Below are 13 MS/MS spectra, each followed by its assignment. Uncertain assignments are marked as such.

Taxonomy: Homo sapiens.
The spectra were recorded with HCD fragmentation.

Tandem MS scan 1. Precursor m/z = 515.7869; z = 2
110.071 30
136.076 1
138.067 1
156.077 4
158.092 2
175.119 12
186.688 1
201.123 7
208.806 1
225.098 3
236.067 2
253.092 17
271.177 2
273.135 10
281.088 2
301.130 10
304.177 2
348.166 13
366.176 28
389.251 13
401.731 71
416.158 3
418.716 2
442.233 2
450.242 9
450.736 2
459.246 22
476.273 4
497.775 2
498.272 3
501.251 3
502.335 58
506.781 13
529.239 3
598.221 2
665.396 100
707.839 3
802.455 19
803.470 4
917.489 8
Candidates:
* LDHYLTLR [99%]
Modifications: none
Cleavages seen: 6 of 7
Explained peaks: 665.396 y5, 401.731 y6^2, 502.335 y4, 110.071 Imm-H, 366.176 b3, 459.246 y7^2, 802.455 y6, 253.092 int(DH), 389.251 y3, 506.781 prec-18^2, 348.166 b3-18, 175.119 y1, 273.135 int(HY-28), 301.130 int(HY), 450.242 y7-18^2, 917.489 y7, 201.123 a2, 416.158 int(DHY), 529.239 b4, 225.098 int(DH-28), 450.736 y7-17^2, 271.177 y2-17, 158.092 y1-17, 136.076 Imm-Y

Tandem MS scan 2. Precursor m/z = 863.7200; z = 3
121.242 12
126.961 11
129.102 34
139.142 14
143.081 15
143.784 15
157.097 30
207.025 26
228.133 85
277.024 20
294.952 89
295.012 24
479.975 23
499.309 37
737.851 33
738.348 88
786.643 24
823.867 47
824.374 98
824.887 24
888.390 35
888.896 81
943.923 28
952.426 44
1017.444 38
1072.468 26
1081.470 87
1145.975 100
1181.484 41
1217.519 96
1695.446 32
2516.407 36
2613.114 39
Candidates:
* GVAAEEEQEGDSGEQETGATDARPR [90%]
Modifications: none
Cleavages seen: 9 of 24
Explained peaks: 1145.975 y21^2, 1081.470 y20^2, 228.133 b3, 823.867 y16^2, 952.426 y18^2, 1181.484 y22^2, 499.309 y4, 888.390 y17^2, 129.102 a2, 737.851 y14^2, 157.097 b2, 943.923 y18-17^2, 1072.468 y20-18^2, 143.081 int(AA)

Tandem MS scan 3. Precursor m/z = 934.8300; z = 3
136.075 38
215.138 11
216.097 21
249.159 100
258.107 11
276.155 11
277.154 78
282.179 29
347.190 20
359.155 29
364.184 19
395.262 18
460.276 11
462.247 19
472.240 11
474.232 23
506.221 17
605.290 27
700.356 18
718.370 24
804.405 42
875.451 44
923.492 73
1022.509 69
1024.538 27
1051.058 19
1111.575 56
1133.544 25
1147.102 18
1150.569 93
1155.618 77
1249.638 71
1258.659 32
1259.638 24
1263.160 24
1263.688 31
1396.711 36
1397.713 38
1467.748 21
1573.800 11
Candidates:
* IYSQPIAILQTSDLFSTPEQLHTAK isolated at M+1 [90%]
Modifications: none
Cleavages seen: 8 of 24
Explained peaks: 249.159 a2, 277.154 b2, 1155.618 y21^2, 923.492 y8, 1111.575 y10, 136.075 Imm-Y, 1258.659 y11, 282.179 int(PIA), 1024.538 y9, 1263.160 y23^2, 474.232 b4-18, 216.097 int(SQ), 462.247 y8^2, 364.184 b3, 395.262 int(PIAI), 1147.102 y21-17^2, 258.107 int(EQ), 1573.800 y14

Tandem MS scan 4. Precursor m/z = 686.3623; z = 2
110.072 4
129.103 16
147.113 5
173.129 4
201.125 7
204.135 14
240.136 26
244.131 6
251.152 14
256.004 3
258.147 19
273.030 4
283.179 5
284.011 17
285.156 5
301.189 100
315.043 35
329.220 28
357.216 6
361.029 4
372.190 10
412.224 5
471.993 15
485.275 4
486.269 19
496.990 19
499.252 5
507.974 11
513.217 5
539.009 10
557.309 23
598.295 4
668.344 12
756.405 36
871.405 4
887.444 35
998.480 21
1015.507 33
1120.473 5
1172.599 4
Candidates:
* LSGVQMAQAGQPGK [99%]
Modifications: none
Cleavages seen: 10 of 13
Explained peaks: 301.189 y3, 756.405 y8, 887.444 y9, 1015.507 y10, 329.220 a4, 240.136 b3-18, 557.309 y6, 998.480 y10-17, 486.269 y5, 258.147 b3, 129.103 y1-18, 204.135 y2, 668.344 y7-17, 372.190 int(SGVQ), 201.125 b2, 357.216 b4, 244.131 int(SGV), 147.113 y1, 283.179 y3-18, 285.156 int(GVQ), 412.224 y4-17, 173.129 a2, 485.275 b5

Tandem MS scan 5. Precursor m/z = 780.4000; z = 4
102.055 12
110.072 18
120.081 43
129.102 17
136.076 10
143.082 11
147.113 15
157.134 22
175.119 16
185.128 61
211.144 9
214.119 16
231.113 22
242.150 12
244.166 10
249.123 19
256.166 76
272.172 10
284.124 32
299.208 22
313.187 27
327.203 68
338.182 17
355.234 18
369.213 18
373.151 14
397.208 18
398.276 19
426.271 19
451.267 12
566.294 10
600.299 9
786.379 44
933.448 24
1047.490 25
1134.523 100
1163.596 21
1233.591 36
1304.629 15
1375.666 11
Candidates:
* EEEDPFFKVPVNKLAAAVSNFGYDLYR [90%]
Modifications: none
Cleavages seen: 11 of 26
Explained peaks: 1134.523 y9, 256.166 int(LAA), 327.203 int(LAAA), 786.379 y6, 120.081 Imm-F, 1233.591 y10, 313.187 int(AAAV), 1047.490 y8, 933.448 y7, 338.182 y2, 175.119 y1, 214.119 int(AAA), 1304.629 y11, 451.267 y3, 102.055 a1, 242.150 int(AAV), 1375.666 y12, 566.294 y4, 136.076 Imm-Y

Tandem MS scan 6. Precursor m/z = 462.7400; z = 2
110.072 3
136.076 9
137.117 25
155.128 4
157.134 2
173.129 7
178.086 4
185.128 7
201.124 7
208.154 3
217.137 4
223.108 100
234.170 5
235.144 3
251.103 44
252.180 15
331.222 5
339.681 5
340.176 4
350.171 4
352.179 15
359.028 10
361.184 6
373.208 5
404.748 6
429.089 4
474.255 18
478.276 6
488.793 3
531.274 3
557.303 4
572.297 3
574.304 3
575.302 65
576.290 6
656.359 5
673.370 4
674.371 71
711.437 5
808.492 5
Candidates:
* SYVTIGER [65%]
Explained peaks: 223.108 a2, 674.371 y6, 251.103 b2, 136.076 Imm-Y, 201.124 int(VT), 173.129 int(VT-28), 361.184 y3, 350.171 b3, 557.303 y5-18

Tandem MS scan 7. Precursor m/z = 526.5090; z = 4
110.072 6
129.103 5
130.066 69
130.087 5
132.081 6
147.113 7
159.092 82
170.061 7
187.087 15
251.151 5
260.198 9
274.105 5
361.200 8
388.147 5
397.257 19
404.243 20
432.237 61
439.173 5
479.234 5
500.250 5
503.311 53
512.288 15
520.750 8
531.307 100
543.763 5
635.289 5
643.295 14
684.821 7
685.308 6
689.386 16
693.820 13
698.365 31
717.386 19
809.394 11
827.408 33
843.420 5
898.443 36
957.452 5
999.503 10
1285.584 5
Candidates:
* RFGAVWTGDNTAEWDHLK [99%]
Modifications: none
Cleavages seen: 13 of 17
Explained peaks: 531.307 b5, 159.092 Imm-W, 432.237 b4, 503.311 a5, 898.443 y7, 827.408 y6, 698.365 y5, 404.243 a4, 397.257 y3, 717.386 b6, 512.288 y4, 643.295 y11^2, 693.820 y12^2, 809.394 y6-18, 260.198 y2, 361.200 b3, 147.113 y1, 684.821 y12-18^2, 110.072 Imm-H, 685.308 y12-17^2, 543.763 b10-18^2, 388.147 int(TGDN), 274.105 int(TGD), 130.087 y1-17, 251.151 int(HL), 129.103 y1-18, 1285.584 y11, 439.173 int(WDH), 500.250 y8^2

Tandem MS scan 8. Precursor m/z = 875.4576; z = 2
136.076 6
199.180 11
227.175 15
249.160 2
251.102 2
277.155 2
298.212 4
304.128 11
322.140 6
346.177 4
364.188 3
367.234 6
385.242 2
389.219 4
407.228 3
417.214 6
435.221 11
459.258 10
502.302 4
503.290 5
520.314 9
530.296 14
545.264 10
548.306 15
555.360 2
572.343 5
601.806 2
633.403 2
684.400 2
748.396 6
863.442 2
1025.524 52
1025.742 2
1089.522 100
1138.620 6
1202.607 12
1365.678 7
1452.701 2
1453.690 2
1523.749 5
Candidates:
* LLASYIPEDEALM[Oxidation]LR [99%]
Modifications: oxidation on M13
Cleavages seen: 6 of 14
Explained peaks: 1089.522 y9, 1025.524 y9-64, 227.175 b2, 548.306 b5, 530.296 b5-18, 435.221 int(LASY), 199.180 a2, 304.128 int(ASY-18), 545.264 y9^2, 520.314 a5, 1365.678 y11, 367.234 b4-18, 748.396 y6, 136.076 Imm-Y, 322.140 int(ASY), 1523.749 y13, 298.212 b3, 346.177 int(SYI-18), 364.188 int(SYI), 385.242 b4, 684.400 y6-64, 251.102 int(SY), 1452.701 y12, 249.160 int(YI-28), 277.155 int(YI), 555.360 y5-64, 601.806 y10^2

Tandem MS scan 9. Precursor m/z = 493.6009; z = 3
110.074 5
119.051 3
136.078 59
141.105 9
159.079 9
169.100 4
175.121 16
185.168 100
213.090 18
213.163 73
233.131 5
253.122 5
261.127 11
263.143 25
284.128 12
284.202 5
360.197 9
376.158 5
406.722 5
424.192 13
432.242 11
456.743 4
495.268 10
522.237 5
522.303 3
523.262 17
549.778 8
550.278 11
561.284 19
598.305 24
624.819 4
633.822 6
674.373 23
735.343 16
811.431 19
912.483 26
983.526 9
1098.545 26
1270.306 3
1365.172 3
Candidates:
* VLAPN[Deamidated]ATHLEWAR [99%]
Modifications: deamidation on N5
Cleavages seen: 10 of 12
Explained peaks: 185.168 a2, 213.163 b2, 1098.545 y9, 912.483 y7, 598.305 y10^2, 674.373 y5, 811.431 y6, 561.284 y4, 213.090 int(PN[Deamidated]), 175.121 y1, 284.128 int(APN[Deamidated]), 432.242 y3, 983.526 y8, 141.105 int(AP-28), 549.778 y9^2, 633.822 y11^2, 110.074 Imm-H, 522.237 int(PN[Deamidated]ATH), 284.202 b3, 624.819 y11-18^2, 456.743 y7^2, 169.100 int(AP)

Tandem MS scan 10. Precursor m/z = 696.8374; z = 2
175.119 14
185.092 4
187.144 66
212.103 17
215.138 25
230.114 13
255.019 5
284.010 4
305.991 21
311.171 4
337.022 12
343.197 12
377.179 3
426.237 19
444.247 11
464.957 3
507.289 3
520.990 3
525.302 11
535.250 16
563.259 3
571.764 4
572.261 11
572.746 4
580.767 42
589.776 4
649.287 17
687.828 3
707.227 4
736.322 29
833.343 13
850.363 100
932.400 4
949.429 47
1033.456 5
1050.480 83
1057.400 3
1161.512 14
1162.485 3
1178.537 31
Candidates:
* TLQTVNSNGTSDR [99%]
Modifications: none
Cleavages seen: 9 of 12
Explained peaks: 850.363 y8, 1050.480 y10, 187.144 a2, 949.429 y9, 580.767 y11-18^2, 1178.537 y11, 736.322 y7, 215.138 b2, 426.237 b4-18, 649.287 y6, 212.103 int(QT-18), 535.250 y5, 1161.512 y11-17, 175.119 y1, 230.114 int(QT), 833.343 y8-17, 343.197 b3, 444.247 b4, 525.302 b5-18, 1033.456 y10-17, 932.400 y9-17, 589.776 y11^2, 687.828 prec-18^2, 377.179 y3

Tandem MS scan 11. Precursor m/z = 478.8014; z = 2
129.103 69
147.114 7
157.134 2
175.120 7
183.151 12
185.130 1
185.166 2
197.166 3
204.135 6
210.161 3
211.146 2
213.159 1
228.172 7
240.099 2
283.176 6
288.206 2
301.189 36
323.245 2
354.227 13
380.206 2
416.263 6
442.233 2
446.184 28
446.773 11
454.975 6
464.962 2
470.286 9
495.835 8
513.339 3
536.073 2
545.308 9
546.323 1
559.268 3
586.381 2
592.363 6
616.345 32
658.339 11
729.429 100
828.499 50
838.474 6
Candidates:
* KVLAEQLR [99%]
Modifications: none
Cleavages seen: 7 of 7
Explained peaks: 729.429 y6, 828.499 y7, 616.345 y5, 470.286 prec-17^2, 545.308 y4, 175.120 y1, 228.172 b2, 416.263 y3, 210.161 b2-18, 323.245 b3-18, 288.206 y2, 211.146 b2-17, 442.233 int(LAEQ), 185.166 int(VL-28), 157.134 int(LA-28), 185.130 int(LA), 213.159 int(VL)

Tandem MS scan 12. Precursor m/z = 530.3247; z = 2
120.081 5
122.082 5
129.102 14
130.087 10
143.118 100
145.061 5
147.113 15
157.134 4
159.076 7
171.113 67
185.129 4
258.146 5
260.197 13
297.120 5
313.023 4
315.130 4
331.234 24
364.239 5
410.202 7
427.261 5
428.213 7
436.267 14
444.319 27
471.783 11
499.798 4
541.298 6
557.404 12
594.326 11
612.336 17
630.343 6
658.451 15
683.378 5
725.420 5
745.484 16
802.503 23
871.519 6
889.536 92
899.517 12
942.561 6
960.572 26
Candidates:
* VASGSTILALK [99%]
Modifications: none
Cleavages seen: 10 of 10
Explained peaks: 143.118 a2, 889.536 y9, 171.113 b2, 444.319 y4, 960.572 y10, 331.234 y3, 802.503 y8, 745.484 y7, 658.451 y6, 147.113 y1, 129.102 y1-18, 436.267 y9-18^2, 260.197 y2, 557.404 y5, 471.783 y10-18^2, 130.087 y1-17, 159.076 int(AS), 942.561 y10-18, 871.519 y9-18, 258.146 b3, 364.239 y7-18^2, 145.061 int(SG), 157.134 int(LA-28), 185.129 int(LA)

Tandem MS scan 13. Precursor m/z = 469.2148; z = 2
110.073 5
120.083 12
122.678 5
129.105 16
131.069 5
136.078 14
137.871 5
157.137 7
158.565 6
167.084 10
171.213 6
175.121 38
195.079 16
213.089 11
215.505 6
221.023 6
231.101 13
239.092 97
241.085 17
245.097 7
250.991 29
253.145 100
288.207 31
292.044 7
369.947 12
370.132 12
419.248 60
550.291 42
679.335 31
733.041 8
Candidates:
* EEEMMIR [90%]
Modifications: none
Cleavages seen: 5 of 6
Explained peaks: 419.248 y3, 550.291 y4, 175.121 y1, 288.207 y2, 679.335 y5, 241.085 b2-18, 231.101 a2, 370.132 b3-18